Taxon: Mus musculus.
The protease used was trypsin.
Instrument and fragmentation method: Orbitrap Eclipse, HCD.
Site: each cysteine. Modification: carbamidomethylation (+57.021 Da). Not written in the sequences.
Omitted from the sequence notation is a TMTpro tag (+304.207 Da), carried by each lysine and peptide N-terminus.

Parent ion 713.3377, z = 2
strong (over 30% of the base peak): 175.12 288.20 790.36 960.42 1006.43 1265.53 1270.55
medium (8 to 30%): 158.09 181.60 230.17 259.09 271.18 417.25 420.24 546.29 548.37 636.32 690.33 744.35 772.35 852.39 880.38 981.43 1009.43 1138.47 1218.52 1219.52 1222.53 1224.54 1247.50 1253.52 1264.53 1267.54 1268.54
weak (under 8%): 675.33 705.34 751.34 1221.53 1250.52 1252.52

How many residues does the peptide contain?
A total of 9 residues.

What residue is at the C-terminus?
Arginine (R).

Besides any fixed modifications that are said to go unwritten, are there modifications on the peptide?
Yes, it has formylation on S4.

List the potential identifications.
DTDS(fo)EEEIR
Certainty: high, 90%
Competing matches: -

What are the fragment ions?
158.09	y1-NH3
175.12	y1
259.09	internal-EE
271.18	y2-NH3
288.20	y2
417.25	y3
420.24	b1
546.29	y4
636.32	b3
675.33	y5
751.34	b4
772.35	y6-H2O
790.36	y6
852.39	a5
880.38	b5
981.43	a6
1006.43	y8
1009.43	b6
1138.47	b7

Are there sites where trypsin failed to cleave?
Missed sites: 0.